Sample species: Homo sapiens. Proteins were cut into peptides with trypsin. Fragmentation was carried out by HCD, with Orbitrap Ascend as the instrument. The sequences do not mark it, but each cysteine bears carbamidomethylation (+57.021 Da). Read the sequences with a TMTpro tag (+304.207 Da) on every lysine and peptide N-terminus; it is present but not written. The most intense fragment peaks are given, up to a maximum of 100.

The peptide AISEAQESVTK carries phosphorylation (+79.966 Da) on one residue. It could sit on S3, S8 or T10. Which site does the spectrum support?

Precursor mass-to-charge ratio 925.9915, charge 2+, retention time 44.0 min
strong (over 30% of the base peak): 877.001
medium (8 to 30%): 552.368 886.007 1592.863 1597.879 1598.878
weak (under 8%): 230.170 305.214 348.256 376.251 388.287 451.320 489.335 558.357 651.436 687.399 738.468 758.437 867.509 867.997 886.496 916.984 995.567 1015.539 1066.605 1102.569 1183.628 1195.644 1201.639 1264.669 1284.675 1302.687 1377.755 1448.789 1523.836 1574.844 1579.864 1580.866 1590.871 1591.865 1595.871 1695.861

The site of modification is S3; the peptide is AIS[Phospho]EAQESVTK. The site that agrees with y_4 at 738.468, y_5 at 867.509 and y_7 at 1066.605 is S3 and not S8. Supporting ion data: y_2 at 552.368, y_4 at 738.468 and y_7 at 1066.605. Fit: S3, not T10.

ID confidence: confident
What each peak is:
cleaved tag	305.21
a_1	348.26
b_1	376.25
y_1	451.32
b_2	489.34
y_2	552.37
b_3-98	558.36
y_3	651.44
b_4-98	687.40
y_4	738.47
b_5-98	758.44
y_5	867.51
prec-98^2	877.00
b_6-98	886.50
prec-18^2	916.98
y_6	995.57
b_7-98	1015.54
y_7	1066.61
b_8-98	1102.57
y_8	1195.64
b_9-98	1201.64
y_9-98	1264.67
b_10-98	1302.69
y_10-98	1377.76